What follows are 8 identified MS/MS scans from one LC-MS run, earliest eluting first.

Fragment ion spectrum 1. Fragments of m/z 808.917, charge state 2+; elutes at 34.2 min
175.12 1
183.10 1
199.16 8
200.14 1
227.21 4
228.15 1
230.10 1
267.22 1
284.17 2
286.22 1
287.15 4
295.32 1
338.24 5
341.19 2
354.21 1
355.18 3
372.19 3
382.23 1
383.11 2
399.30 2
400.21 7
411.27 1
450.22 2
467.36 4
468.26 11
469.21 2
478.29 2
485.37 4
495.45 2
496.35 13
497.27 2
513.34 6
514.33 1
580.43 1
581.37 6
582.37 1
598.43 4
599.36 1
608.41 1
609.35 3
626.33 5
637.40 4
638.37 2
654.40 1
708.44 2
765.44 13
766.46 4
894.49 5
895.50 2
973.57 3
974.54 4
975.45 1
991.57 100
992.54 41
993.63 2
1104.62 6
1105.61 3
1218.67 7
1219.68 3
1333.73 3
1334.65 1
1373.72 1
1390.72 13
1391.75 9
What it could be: {"LLGDNLPEGAGIEYR": "99%"}
Modifications: none; Calculated monoisotopic mass: 1615.8206 Da
Peak labels: 199.16: a2, 227.21: b2, 338.24: y2, 399.30: b4, 467.36: y3, 485.37: a5, 496.35: b5-NH3 or y9++, 513.34: b5, 514.33: b5 isotope, 598.43: a6, 609.35: b6-NH3, 626.33: b6, 637.40: y5, 638.37: y5 isotope, 708.44: y6, 765.44: y7, 766.46: y7 isotope, 894.49: y8, 895.50: y8 isotope, 973.57: y9-H2O, 974.54: y9-NH3, 975.45: y9-NH3 isotope, 991.57: y9, 992.54: y9 isotope, 1104.62: y10, 1105.61: y10 isotope, 1218.67: y11, 1219.68: y11 isotope, 1333.73: y12, 1334.65: y12 isotope, 1390.72: y13, 1391.75: y13 isotope

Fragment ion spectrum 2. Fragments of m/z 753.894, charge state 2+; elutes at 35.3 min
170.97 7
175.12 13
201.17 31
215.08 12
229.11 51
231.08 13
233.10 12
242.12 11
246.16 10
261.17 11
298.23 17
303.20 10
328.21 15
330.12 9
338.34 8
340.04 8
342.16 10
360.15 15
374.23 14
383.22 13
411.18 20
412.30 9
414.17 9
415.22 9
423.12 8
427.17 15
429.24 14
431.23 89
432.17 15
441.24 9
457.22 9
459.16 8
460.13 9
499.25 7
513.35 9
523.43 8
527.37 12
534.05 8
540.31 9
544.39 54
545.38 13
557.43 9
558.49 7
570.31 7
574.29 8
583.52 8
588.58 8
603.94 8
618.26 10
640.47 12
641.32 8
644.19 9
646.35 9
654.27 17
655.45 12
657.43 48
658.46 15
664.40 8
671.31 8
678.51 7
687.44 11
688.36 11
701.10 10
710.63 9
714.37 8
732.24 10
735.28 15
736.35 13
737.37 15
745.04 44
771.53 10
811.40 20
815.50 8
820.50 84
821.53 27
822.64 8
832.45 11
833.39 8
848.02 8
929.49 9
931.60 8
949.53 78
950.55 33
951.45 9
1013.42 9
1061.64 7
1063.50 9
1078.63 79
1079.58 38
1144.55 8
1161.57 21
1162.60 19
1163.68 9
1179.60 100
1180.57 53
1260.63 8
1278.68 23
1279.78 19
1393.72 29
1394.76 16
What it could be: {"IDVTEEYLLGAQR": "99%"}
Modifications: none; Calculated monoisotopic mass: 1505.7726 Da
Peak labels: 175.12: y1, 201.17: a2, 229.11: b2, 303.20: y2, 328.21: b3, 374.23: y3, 429.24: b4, 431.23: y4, 432.17: y4 isotope, 540.31: b5-H2O, 544.39: y5, 545.38: y5 isotope, 657.43: y6, 658.46: y6 isotope, 687.44: b6, 745.04: p-H2O++, 820.50: y7, 821.53: y7 isotope, 832.45: b7-H2O, 931.60: y8-H2O, 949.53: y8, 950.55: y8 isotope, 1061.64: y9-NH3, 1078.63: y9, 1079.58: y9 isotope, 1161.57: y10-H2O, 1179.60: y10, 1180.57: y10 isotope, 1260.63: y11-H2O, 1278.68: y11, 1279.78: y11 isotope, 1393.72: y12, 1394.76: y12 isotope

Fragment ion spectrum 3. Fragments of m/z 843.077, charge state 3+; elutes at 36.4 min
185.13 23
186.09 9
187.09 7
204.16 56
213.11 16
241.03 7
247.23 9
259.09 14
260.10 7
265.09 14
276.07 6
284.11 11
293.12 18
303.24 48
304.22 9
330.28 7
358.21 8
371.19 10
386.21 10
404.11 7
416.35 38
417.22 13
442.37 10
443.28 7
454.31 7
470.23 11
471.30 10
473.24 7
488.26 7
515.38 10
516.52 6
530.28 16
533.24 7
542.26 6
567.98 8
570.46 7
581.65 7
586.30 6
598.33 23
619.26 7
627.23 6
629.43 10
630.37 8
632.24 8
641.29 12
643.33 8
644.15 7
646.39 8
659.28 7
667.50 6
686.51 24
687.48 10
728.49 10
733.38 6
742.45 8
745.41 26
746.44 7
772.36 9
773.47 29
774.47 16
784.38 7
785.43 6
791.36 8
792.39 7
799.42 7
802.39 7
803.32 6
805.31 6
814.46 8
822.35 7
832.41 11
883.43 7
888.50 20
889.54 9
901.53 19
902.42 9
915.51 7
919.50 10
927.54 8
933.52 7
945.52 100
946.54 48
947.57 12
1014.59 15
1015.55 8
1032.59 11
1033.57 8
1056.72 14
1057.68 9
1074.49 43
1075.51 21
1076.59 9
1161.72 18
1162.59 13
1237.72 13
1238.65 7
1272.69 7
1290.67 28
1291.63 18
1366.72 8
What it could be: {"VLAGEQFSSLEEYEGDSGNVIVGK": "99%"}
Modifications: none; Calculated monoisotopic mass: 2526.2126 Da
Peak labels: 185.13: a2, 204.16: y2, 213.11: b2, 284.11: b3, 303.24: y3, 416.35: y4, 417.22: y4 isotope, 470.23: b5, 473.24: y10++, 515.38: y5, 598.33: b6, 619.26: y12++, 629.43: y6, 686.51: y7, 687.48: y7 isotope, 745.41: b7, 746.44: b7 isotope, 773.47: y8, 774.47: y8 isotope, 814.46: b8-H2O, 832.41: b8, 888.50: y9, 889.54: y9 isotope, 901.53: b9-H2O, 919.50: b9, 927.54: y10-H2O, 945.52: y10, 946.54: y10 isotope, 1014.59: b10-H2O, 1032.59: b10, 1033.57: b10 isotope, 1056.72: b20++, 1074.49: y11, 1075.51: y11 isotope, 1161.72: b11, 1237.72: y12, 1238.65: y12 isotope, 1272.69: b12-H2O, 1290.67: b12, 1291.63: b12 isotope, 1366.72: y13

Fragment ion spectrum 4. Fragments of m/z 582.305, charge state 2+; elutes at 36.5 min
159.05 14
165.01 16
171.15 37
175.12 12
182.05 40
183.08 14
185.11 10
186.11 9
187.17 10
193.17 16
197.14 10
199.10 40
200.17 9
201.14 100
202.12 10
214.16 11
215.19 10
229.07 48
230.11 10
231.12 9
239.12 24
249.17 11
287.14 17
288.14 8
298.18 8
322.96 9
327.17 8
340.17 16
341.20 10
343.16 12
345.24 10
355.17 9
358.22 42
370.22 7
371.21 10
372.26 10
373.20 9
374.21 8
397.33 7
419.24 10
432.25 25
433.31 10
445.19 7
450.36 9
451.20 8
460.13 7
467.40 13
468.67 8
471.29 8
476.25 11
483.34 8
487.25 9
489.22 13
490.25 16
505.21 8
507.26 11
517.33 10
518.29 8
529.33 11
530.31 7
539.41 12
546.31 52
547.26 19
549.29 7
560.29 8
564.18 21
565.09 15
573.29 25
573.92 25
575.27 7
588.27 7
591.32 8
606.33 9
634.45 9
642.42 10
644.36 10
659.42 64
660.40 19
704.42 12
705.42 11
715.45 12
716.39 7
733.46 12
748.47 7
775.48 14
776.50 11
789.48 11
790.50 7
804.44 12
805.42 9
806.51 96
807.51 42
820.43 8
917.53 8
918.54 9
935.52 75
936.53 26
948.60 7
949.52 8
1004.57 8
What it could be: {"DLEFLNSGIR": "99%"}
Modifications: none; Calculated monoisotopic mass: 1162.5982 Da
Peak labels: 175.12: y1, 201.14: a2, 229.07: b2, 327.17: y3-H2O, 340.17: b3-H2O, 345.24: y3, 358.22: b3, 432.25: y4, 487.25: b4-H2O, 505.21: b4, 529.33: y5-NH3, 546.31: y5, 547.26: y5 isotope, 573.29: p-H2O++, 642.42: y6-NH3, 659.42: y6, 660.40: y6 isotope, 789.48: y7-NH3, 806.51: y7, 807.51: y7 isotope, 917.53: y8-H2O, 918.54: y8-NH3, 935.52: y8, 936.53: y8 isotope

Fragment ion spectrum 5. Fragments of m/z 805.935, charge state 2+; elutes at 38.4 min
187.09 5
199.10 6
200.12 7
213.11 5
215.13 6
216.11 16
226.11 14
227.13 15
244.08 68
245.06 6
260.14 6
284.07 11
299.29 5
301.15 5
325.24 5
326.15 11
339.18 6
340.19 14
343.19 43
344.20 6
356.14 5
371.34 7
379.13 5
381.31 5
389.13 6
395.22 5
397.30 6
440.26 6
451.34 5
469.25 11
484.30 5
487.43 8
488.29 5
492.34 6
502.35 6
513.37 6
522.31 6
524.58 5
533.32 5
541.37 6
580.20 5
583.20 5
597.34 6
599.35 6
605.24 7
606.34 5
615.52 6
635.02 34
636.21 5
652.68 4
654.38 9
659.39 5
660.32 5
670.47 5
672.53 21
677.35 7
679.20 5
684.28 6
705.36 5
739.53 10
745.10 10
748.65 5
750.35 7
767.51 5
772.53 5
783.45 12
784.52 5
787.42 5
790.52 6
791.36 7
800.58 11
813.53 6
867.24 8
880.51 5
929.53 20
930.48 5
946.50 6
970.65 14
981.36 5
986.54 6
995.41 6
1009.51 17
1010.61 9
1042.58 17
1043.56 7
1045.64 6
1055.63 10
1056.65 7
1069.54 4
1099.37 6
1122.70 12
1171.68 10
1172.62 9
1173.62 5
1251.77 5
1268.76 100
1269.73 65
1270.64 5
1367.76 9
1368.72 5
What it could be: {"NEVPEIEQGLLEIK": "99%"}
Modifications: none; Calculated monoisotopic mass: 1609.8563 Da
Peak labels: 216.11: a2, 226.11: b2-H2O, 227.13: b2-NH3, 244.08: b2, 260.14: y2, 325.24: b3-H2O, 326.15: b3-NH3, 343.19: b3, 371.34: y3-H2O, 440.26: b4, 484.30: y4-H2O, 502.35: y4, 541.37: a5, 615.52: y5, 635.02: y11++, 654.38: a6, 672.53: y6, 783.45: y7-NH3 or a7, 800.58: y7, 929.53: y8, 930.48: y8 isotope, 1042.58: y9, 1043.56: y9 isotope, 1171.68: y10, 1172.62: y10 isotope, 1251.77: y11-NH3, 1268.76: y11, 1269.73: y11 isotope, 1367.76: y12, 1368.72: y12 isotope

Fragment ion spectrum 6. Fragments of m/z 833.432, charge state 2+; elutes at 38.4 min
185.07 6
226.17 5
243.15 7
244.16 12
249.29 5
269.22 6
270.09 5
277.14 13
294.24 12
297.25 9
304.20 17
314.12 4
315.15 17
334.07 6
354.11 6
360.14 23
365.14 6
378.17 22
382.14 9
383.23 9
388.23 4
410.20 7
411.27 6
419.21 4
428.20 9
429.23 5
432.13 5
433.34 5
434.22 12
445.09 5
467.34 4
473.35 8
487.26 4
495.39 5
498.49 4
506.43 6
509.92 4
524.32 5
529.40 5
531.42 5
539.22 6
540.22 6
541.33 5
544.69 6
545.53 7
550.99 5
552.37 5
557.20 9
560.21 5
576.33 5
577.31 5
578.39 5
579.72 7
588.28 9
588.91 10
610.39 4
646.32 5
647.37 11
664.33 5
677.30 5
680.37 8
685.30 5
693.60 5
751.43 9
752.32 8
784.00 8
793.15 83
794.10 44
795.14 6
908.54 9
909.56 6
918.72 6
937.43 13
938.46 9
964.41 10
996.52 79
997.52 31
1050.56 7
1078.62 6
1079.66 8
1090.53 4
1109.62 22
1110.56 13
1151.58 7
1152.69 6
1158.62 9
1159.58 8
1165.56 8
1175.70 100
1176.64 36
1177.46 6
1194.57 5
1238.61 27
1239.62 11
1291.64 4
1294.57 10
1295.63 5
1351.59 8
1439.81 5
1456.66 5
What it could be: {"FETLPNGLFAGSISGR": "99%"}
Modifications: none; Calculated monoisotopic mass: 1664.8522 Da
Peak labels: 277.14: b2, 360.14: b3-H2O, 378.17: b3, 432.13: y4, 473.35: b4-H2O, 576.33: y6, 588.28: b5, 647.37: y7, 685.30: b6-NH3, 964.41: y10, 1078.62: y11, 1090.53: b10, 1158.62: y12-NH3, 1159.58: y12-NH3 isotope, 1175.70: y12, 1176.64: y12 isotope

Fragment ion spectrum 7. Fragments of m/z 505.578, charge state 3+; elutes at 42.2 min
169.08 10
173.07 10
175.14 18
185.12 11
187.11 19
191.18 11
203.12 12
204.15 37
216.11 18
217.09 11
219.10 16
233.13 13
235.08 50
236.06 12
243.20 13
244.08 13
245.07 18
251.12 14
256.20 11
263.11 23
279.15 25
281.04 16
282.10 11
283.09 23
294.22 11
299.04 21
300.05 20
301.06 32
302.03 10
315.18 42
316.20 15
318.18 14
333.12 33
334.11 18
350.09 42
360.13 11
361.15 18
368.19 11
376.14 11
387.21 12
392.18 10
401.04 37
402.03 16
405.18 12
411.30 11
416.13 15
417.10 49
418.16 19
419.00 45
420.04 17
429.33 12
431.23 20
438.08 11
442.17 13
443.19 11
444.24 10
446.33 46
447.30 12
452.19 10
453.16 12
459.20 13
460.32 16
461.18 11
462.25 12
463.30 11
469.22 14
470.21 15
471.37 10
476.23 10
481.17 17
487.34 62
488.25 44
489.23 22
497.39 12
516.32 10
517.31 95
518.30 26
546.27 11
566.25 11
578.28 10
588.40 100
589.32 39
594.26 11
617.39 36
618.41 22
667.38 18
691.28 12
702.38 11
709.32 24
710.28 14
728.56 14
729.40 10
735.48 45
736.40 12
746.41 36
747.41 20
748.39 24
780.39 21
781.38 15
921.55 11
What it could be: {"YDAMLDAFAALEGK": "99%"}
Modifications: none; Calculated monoisotopic mass: 1513.7123 Da
Peak labels: 187.11: y2-NH3, 204.15: y2, 251.12: a2, 279.15: b2, 333.12: y3, 350.09: b3, 368.19: y7++, 446.33: y4, 447.30: y4 isotope, 481.17: b4, 517.31: y5, 518.30: y5 isotope, 588.40: y6, 589.32: y6 isotope, 594.26: b5, 691.28: b6-H2O, 709.32: b6, 710.28: b6 isotope, 735.48: y7, 736.40: y7 isotope, 780.39: b7, 921.55: y9

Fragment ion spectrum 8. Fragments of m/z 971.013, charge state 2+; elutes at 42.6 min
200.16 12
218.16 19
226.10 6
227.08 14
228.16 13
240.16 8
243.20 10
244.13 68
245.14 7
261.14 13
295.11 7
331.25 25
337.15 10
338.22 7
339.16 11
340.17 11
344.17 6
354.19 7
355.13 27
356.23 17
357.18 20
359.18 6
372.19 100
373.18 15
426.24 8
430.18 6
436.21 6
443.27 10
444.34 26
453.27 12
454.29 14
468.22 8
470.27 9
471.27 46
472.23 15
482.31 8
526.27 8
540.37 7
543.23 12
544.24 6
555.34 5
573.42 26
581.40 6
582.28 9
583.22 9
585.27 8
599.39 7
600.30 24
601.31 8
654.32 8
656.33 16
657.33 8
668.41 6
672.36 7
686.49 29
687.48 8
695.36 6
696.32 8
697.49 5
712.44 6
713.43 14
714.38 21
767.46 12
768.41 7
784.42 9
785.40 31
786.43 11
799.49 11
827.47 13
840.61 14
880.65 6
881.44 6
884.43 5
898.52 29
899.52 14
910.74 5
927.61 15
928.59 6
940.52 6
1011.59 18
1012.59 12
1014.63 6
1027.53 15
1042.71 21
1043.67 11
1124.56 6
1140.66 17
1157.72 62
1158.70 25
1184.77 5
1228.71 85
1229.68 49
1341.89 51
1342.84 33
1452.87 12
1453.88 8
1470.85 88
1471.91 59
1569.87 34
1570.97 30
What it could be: {"DQQVELADDQILEIIAK": "99%"}
Modifications: none; Calculated monoisotopic mass: 1940.0102 Da
Peak labels: 200.16: y2-H2O, 218.16: y2, 226.10: b2-H2O, 227.08: b2-NH3, 244.13: b2, 331.25: y3, 344.17: a3, 354.19: b3-H2O, 355.13: b3-NH3, 372.19: b3, 373.18: b3 isotope, 426.24: y4-H2O, 443.27: a4, 444.34: y4, 453.27: b4-H2O, 454.29: b4-NH3, 471.27: b4, 472.23: b4 isotope, 555.34: y5-H2O, 573.42: y5, 582.28: b5-H2O, 600.30: b5, 601.31: b5 isotope, 668.41: y6-H2O, 686.49: y6, 687.48: y6 isotope, 695.36: b6-H2O, 696.32: b6-NH3, 713.43: b6, 767.46: b7-NH3, 768.41: b7-NH3 isotope, 784.42: b7, 785.40: y14++, 799.49: y7, 840.61: y15-H2O++, 910.74: y8-NH3, 927.61: y8, 928.59: y8 isotope, 1042.71: y9, 1043.67: y9 isotope, 1124.56: b10-H2O, 1140.66: y10-NH3, 1157.72: y10, 1158.70: y10 isotope, 1228.71: y11, 1229.68: y11 isotope, 1341.89: y12, 1342.84: y12 isotope, 1452.87: y13-H2O, 1453.88: y13-H2O isotope, 1470.85: y13, 1471.91: y13 isotope, 1569.87: y14, 1570.97: y14 isotope

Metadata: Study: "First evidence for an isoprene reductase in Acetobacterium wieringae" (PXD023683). Sample details: organism: enrichment culture (Acetobacterium wieringae and Comamonas sp.); material: cells; medium: H2/bicarbonate minimal medium; treatment: no isoprene; time: 10 days. Proteins were proteolysed with trypsin. Spectra were acquired by HCD fragmentation; the instrument was Orbitrap Fusion Lumos. Fragments were measured at unit resolution, so match them within 0.5 m/z.